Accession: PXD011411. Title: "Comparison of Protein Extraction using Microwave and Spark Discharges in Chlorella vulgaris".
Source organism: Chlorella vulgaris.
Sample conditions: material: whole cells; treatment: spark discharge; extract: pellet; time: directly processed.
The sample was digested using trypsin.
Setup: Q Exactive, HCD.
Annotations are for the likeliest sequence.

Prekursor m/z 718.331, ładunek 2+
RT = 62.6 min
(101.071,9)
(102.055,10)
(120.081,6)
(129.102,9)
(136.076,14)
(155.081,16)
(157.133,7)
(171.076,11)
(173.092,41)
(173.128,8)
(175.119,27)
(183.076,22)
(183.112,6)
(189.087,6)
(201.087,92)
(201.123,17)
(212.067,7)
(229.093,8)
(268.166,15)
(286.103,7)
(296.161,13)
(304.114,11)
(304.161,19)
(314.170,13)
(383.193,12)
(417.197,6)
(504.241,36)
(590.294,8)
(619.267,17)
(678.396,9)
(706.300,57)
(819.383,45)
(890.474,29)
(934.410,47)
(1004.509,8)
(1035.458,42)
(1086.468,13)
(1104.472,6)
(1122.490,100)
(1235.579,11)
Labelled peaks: {"175.119": "y1 +R", "304.161": "y2 +E", "504.241": "y4 +AE", "619.267": "y5 +D", "706.300": "y6 +S", "819.383": "y7 +L", "934.410": "y8 +D", "1035.458": "y9 +T", "1122.490": "y10 +S", "1235.579": "y11 +I", "201.087": "b2 +EA", "314.170": "b3 +I", "1104.472": "y10-H2O", "183.076": "b2-H2O", "296.161": "b3-H2O", "383.193": "b4-H2O", "102.055": "a1", "173.092": "a2", "171.076": "int. ST-H2O", "173.128": "int. IS-CO", "183.112": "int. IS-H2O", "189.087": "int. ST", "201.123": "int. IS", "286.103": "int. STD-H2O", "304.114": "int. STD", "417.197": "int. ISTD"}
Top hit: EAISTDLSDAEER [secure]
Modifications: none | Theoretical neutral mass: 1434.6474 Da | Bonds covered: 10 of 12 | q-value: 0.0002 | Source protein: Uncharacterized protein (D9Q98_001606, A0A9D4YZY4) | Position in protein: 95-107 | Taxon: Chlorella vulgaris | Order not shown by the fragments: E1-A2, A10-E11